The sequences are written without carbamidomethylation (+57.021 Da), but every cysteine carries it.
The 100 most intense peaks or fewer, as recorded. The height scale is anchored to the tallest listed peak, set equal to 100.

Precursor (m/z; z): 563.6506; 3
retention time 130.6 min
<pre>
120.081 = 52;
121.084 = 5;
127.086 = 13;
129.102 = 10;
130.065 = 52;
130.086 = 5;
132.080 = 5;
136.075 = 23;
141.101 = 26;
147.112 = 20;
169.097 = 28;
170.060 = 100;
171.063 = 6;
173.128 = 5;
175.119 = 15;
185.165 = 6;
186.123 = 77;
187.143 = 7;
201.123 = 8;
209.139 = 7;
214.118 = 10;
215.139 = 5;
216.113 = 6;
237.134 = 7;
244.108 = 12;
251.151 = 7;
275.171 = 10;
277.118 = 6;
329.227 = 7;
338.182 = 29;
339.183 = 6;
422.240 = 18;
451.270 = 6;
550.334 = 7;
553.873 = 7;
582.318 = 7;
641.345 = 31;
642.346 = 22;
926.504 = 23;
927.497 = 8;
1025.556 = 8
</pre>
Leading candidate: NVLSLHVLLDYFGAK
Confidence: likely
Alternative assignments: NVLSLHILVDYFGAK (long shot)
Neutral mass: 1687.930 Da
Explained peaks, assuming the first:
a(2): 186.123
imm. F: 120.081
internal-SLH: 338.182
imm. Y: 136.075
y(8): 926.504
y(1): 147.112
y(4): 422.240
y(1)-H2O: 129.102
b(2): 214.118
y(3): 275.171
y(9): 1025.556
y(2)-NH3: 201.123
internal-SLH 13C: 339.183
y(1)-NH3: 130.086
imm. F 13C: 121.084

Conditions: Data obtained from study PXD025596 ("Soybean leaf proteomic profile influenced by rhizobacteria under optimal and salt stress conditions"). The sample analysed here came from Glycine max. The sample: material: leaf; setting: growth chamber, vermiculite; time: 28 days after planting. Proteolysis: trypsin. Instrument | Q Exactive HF.